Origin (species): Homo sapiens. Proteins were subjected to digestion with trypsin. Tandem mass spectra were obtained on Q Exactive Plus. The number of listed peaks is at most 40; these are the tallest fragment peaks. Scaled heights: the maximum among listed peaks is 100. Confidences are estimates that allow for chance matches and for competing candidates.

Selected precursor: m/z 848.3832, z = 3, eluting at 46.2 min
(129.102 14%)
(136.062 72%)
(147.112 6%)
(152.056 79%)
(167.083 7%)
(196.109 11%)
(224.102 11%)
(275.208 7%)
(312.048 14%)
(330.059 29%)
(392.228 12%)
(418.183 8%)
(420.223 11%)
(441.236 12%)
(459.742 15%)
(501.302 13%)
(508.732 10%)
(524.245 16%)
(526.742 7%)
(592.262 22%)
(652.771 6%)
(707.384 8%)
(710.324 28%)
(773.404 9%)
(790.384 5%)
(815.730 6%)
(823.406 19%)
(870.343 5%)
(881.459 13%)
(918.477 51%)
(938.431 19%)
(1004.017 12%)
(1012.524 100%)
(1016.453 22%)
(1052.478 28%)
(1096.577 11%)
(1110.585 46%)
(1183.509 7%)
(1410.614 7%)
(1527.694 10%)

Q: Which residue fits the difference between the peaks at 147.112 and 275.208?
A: The residue matching the gap of 128.096 is lysine (K), residue mass 128.095.

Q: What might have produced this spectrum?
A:
#1 HGTDLWIDNMSSAVPNHS(ph)PEKK (very strong, 99%)

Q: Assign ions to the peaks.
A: 147.11 y1 | 275.21 y2 | 501.30 y4 | 1016.45 y8 | 508.73 y8^2+ | 524.25 b5 | 710.32 b6 | 823.41 b7 | 938.43 b8 | 1052.48 b9 | 526.74 b9^2+ | 1183.51 b10 | 592.26 b10^2+ | 1527.69 b14 | 129.10 y1-H2O | 707.38 y6-H3PO4 | 918.48 y8-H3PO4 | 459.74 y8-H3PO4^2+ | 1410.61 b13-H2O | 815.73 parent-H3PO4^3+

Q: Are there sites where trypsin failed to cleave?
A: 1 left uncut: after K21.

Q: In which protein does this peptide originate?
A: ADP-ribosylation factor GTPase-activating protein 2 (ARFGAP2, Q8N6H7), residues 129 to 150.

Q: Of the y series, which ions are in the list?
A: y1, y2, y4 and y8.